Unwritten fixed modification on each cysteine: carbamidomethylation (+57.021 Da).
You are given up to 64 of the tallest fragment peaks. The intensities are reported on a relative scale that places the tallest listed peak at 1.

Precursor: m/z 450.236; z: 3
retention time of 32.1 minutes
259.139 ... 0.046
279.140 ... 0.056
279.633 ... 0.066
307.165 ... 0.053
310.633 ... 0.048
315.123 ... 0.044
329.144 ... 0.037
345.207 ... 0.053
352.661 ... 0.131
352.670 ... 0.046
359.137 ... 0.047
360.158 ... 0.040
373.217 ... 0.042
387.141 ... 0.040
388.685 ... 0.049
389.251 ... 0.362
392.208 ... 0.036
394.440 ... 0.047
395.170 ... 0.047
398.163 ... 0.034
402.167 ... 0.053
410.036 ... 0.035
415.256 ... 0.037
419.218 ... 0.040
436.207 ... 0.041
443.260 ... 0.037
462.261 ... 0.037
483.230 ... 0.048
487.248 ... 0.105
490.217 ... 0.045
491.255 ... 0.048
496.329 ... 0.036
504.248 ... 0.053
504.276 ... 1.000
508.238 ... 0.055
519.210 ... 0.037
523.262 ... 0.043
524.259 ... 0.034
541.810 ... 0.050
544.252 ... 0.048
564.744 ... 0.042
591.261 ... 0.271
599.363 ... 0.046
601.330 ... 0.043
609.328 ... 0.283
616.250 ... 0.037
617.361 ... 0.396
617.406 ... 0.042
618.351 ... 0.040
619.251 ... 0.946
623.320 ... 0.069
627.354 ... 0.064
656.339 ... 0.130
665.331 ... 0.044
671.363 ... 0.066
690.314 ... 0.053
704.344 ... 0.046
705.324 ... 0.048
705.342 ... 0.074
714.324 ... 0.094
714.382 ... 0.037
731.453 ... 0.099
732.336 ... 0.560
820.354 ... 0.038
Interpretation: MSRDELIDLTR
Estimated confidence: almost certain
Elemental formula: C55H97N17O20S
Share of listed intensity explained: 57%
Bond coverage: 5 of 10
Source protein: Lumazine-binding domain protein (CCNA_00889, A0A0H3C5U5)
Protein positions: 74-84
Order not fixed by the main ion series: S2-E5, L9-R11
Peak annotations: y2-NH3 (259.139), y3 (389.251), y4-NH3 (487.248), y4 (504.276), y10++ (609.328), y5 (617.361), b5 (619.251), a6 (704.344), b6-H2O (714.324), b6 (732.336)

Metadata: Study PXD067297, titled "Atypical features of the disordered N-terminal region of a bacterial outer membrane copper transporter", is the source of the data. In terms of species, the sample is from Caulobacter vibrioides NA1000. Experimental condition: strain: NA1000; medium: PYE. Protein cleavage by trypsin. Source instrument: timsTOF Pro.